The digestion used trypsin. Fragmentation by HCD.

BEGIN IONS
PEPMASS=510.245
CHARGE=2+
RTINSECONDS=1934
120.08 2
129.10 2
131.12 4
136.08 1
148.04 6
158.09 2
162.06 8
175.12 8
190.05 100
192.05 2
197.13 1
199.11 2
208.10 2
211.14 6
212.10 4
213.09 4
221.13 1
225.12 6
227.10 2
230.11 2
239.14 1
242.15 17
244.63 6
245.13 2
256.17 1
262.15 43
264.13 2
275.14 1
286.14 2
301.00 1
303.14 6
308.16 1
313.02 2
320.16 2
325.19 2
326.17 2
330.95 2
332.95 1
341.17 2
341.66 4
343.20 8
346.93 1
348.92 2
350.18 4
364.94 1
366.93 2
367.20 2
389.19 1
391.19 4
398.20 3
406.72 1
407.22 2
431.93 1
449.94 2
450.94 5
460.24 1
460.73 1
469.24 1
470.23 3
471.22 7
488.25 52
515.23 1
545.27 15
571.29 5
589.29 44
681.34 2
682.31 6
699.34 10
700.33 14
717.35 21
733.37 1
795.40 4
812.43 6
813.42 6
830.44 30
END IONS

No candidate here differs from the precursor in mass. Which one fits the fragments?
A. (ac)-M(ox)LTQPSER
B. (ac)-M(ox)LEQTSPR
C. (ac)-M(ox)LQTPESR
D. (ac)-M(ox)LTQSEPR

Choice C, (ac)-M(ox)LQTPESR. b and y ions matched to peaks: 8 for A, 5 for B, 10 for C and 7 for D.

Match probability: 0.99
Fragment matches: 175.12 = y1, 262.15 = y2, 391.19 = y3, 488.25 = y4, 244.63 = y4++, 589.29 = y5, 717.35 = y6, 830.44 = y7, 190.05 = b1, 303.14 = b2, 158.09 = y1-NH3, 245.13 = y2-NH3, 470.23 = y4-H2O, 471.22 = y4-NH3, 571.29 = y5-H2O, 286.14 = y5-H2O++, 699.34 = y6-H2O, 700.33 = y6-NH3, 350.18 = y6-H2O++, 812.43 = y7-H2O, 406.72 = y7-H2O++, 239.14 = b2-CH4SO, 367.20 = b3-CH4SO, 162.06 = a1, 275.14 = a2, 199.11 = internal TP, 212.10 = internal QT-H2O, 227.10 = internal PE, 230.11 = internal QT, 242.15 = internal LQ, 325.19 = internal LQT-H2O, 343.20 = internal LQT, 813.42 = y7-H2O M+1